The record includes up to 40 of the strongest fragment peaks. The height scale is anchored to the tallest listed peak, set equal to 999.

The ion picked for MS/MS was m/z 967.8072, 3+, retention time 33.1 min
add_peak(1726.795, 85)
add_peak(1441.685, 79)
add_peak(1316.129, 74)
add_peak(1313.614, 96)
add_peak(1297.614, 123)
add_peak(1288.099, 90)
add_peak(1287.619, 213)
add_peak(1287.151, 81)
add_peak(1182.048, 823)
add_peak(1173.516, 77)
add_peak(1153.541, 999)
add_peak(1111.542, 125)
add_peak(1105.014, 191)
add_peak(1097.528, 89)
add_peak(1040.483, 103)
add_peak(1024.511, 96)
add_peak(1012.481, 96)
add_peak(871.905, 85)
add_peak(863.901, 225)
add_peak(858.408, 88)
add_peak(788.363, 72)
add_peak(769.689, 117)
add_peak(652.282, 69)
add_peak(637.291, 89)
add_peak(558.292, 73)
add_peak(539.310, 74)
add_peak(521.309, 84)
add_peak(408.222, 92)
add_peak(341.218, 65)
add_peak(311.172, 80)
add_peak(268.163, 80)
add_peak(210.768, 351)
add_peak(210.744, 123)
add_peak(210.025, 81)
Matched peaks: -
Best hit: unidentified
Measured neutral mass: 2900.400 Da

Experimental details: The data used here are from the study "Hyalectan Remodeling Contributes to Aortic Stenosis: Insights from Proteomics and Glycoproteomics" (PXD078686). organism=Homo sapiens. Human aortic valve leaflets from heart transplant donors (controls) and from patients with calcific aortic valve disease, the latter split into noncalcified and calcified regions, were profiled by extracellular matrix proteomics to study hyalectan remodelling. This dataset holds the guanidine hydrochloride (core matrisome) extracts. The sample: material: aortic valve leaflet; extract: 4 M guanidine hydrochloride extract (core matrisome), deglycosylated. Digestion protease: trypsin. MS instrument: Q Exactive HF | fragmentation: HCD.